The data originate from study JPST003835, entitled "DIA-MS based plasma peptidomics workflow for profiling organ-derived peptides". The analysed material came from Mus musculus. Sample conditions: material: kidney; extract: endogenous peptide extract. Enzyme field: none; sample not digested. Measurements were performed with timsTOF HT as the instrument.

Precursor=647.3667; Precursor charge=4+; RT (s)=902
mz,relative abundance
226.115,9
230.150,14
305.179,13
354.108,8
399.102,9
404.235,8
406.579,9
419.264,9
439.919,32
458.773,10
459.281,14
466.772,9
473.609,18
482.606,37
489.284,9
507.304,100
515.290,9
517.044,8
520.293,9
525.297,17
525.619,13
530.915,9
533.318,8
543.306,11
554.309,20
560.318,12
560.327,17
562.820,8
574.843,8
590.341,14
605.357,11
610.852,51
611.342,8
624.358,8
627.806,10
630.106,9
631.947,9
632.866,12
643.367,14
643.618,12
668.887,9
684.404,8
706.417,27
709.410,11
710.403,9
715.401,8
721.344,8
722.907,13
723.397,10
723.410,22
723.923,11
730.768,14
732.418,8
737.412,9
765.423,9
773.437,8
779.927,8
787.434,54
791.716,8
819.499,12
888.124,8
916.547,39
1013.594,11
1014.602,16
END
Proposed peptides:
1. TPVTGHKRMVIPQQPPLTATKKSA	90%
Molecular formula: C114H196N34O32S | Calculated mass: 2585.4476 Da | Explained intensity: 50% | Cleavages seen: 10 of 23 | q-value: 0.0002 | From protein: Lipoma-preferred partner homolog (Lpp, Q8BFW7) | Taxon: Mus musculus | Neutral mass: 2585.438 Da | Residues whose order the peaks leave open: T1-V10, A19-K21, K22-A24
Peak identities: {"230.15": "int TK", "305.18": "y3", "439.92": "b12^3", "458.77": "y9^2", "482.61": "b13^3", "507.30": "y10^2", "525.30": "b14^3", "554.31": "b10^2", "562.82": "y11-NH3^2", "605.36": "y6", "610.85": "b11^2", "706.42": "y7", "723.41": "b13^2", "787.43": "b14^2", "819.50": "y8", "916.55": "y9", "1013.59": "y10"}